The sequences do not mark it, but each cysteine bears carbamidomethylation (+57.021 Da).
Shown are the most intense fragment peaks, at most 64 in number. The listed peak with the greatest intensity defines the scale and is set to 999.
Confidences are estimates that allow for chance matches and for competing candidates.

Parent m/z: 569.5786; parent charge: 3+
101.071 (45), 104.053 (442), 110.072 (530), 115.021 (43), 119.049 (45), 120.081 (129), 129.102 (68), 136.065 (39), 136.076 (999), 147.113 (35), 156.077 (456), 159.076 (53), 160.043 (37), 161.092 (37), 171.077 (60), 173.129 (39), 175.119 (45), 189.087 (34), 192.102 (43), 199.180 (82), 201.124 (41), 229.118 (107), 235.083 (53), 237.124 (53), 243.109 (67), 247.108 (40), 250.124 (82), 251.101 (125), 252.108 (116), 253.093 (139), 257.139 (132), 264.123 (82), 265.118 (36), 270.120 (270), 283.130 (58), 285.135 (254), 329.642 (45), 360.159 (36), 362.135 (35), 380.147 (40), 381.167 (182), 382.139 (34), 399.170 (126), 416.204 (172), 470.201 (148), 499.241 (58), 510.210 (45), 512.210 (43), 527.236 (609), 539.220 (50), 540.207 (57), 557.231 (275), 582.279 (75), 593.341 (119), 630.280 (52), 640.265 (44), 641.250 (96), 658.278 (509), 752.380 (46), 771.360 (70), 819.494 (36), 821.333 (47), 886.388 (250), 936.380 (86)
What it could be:
1. HFNQMLDYTSAENH	very high, 99%
Mods: none
Molecular formula: C73H103N21O25S
Calculated mass: 1705.7155 Da
Error: -0.9 ppm
Matched intensity: 82%
Backbone bonds with an ion: 9 of 13
Protein match: Lectin (LOC106597314, A0A1S3QVR5)
Cleavage: one end was not made by the enzyme
Residues the ladder does not order: H1-F2, N3-Q4, Y8-T9, A11-E12
Ion assignments: 156.077 y1 +H, 270.120 y2 +N, 470.201 y4 +AE, 557.231 y5 +S, 936.380 y8 +DYT, 285.135 b2 +HF, 527.236 b4 +NQ, 264.123 b4++, 658.278 b5 +M, 329.642 b5++, 771.360 b6 +L, 886.388 b7 +D, 252.108 y2-H2O, 253.093 y2-NH3, 382.139 y3-NH3, 539.220 y5-H2O, 540.207 y5-NH3, 381.167 b3-H2O, 510.210 b4-NH3, 640.265 b5-H2O, 641.250 b5-NH3, 257.139 a2, 499.241 a4, 630.280 a5, 159.076 int(SA), 161.092 int(TS-CO), 171.077 int(TS-H2O), 189.087 int(TS), 201.124 int(LD-CO), 229.118 int(LD), 237.124 int(YT-CO), 243.109 int(NQ), 247.108 int(YT-H2O), 265.118 int(YT), 360.159 int(MLD), 362.135 int(DYT-H2O), 380.147 int(DYT), 101.071 imm(Q), 104.053 imm(M), 110.072 imm(H), 120.081 imm(F), 136.076 imm(Y)

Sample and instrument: Taxonomy: Salmo salar. Proteins were proteolysed with trypsin. Precursors were fragmented using HCD; instrument: Q Exactive.